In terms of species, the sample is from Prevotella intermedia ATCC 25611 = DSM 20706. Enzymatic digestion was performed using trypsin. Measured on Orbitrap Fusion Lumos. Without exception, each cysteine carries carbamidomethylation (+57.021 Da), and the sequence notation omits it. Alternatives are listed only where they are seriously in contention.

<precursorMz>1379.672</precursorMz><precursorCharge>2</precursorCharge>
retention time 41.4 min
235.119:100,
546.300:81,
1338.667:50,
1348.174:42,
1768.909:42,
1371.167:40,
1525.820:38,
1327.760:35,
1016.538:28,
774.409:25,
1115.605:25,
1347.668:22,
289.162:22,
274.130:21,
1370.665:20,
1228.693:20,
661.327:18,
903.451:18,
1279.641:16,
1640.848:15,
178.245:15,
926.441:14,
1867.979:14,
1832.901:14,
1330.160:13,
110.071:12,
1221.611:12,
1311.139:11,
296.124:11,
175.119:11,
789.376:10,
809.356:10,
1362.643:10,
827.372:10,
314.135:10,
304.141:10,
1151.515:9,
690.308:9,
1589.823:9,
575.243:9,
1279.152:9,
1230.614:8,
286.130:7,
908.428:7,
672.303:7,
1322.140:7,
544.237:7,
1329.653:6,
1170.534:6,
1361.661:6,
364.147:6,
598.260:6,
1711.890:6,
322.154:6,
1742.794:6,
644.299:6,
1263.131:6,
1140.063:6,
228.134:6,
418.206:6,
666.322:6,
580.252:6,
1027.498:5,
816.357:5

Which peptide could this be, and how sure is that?
HPSEFTQVGADM[Oxidation]DVIVLEIDKENR (99%)

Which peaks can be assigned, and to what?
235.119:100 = b2,
546.300:81 = y4,
1338.667:50 = n/a,
1348.174:42 = prec-CH4SO++ 13C,
1768.909:42 = y16-CH4SO,
1371.167:40 = prec-NH3++,
1525.820:38 = y13-CH4SO,
1327.760:35 = y11,
1016.538:28 = y8,
774.409:25 = y6,
1115.605:25 = y9,
1347.668:22 = prec-CH4SO++,
289.162:22 = y2,
274.130:21 = n/a,
1370.665:20 = prec-H2O++,
1228.693:20 = y10,
661.327:18 = y5,
903.451:18 = y7,
1279.641:16 = n/a,
1640.848:15 = y14-CH4SO,
178.245:15 = n/a,
926.441:14 = b8,
1867.979:14 = y17-CH4SO,
1832.901:14 = y16,
1330.160:13 = n/a,
110.071:12 = Imm-H,
1221.611:12 = n/a,
1311.139:11 = y23++,
296.124:11 = internal-PSE-H2O,
175.119:11 = y1,
789.376:10 = n/a,
809.356:10 = b7-H2O,
1362.643:10 = n/a,
827.372:10 = b7,
314.135:10 = internal-PSE,
304.141:10 = b3-H2O,
1151.515:9 = b11-H2O,
690.308:9 = internal-PSEFTQ,
1589.823:9 = y13,
575.243:9 = n/a,
1279.152:9 = n/a,
1230.614:8 = n/a,
286.130:7 = n/a,
908.428:7 = b8-H2O,
672.303:7 = n/a,
1322.140:7 = n/a,
544.237:7 = n/a,
1329.653:6 = n/a,
1170.534:6 = n/a,
1361.661:6 = n/a,
364.147:6 = n/a,
598.260:6 = b5,
1711.890:6 = y15-CH4SO,
322.154:6 = b3,
1742.794:6 = b16,
644.299:6 = y5-NH3,
1263.131:6 = n/a,
1140.063:6 = n/a,
228.134:6 = internal-QV,
418.206:6 = y3,
666.322:6 = n/a,
580.252:6 = b5-H2O,
1027.498:5 = n/a,
816.357:5 = n/a

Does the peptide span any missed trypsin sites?
Missed cleavage count: 1; located after K21.

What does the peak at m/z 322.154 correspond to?
Identity of m/z 322.154: b3 - the first 3 residues (HPS), charge 1+.

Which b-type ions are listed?
b2, b3, b5, b7, b8 and b16.

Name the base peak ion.
Peak at m/z 235.119, assigned b2: the first 2 residues (HP), charge 1+.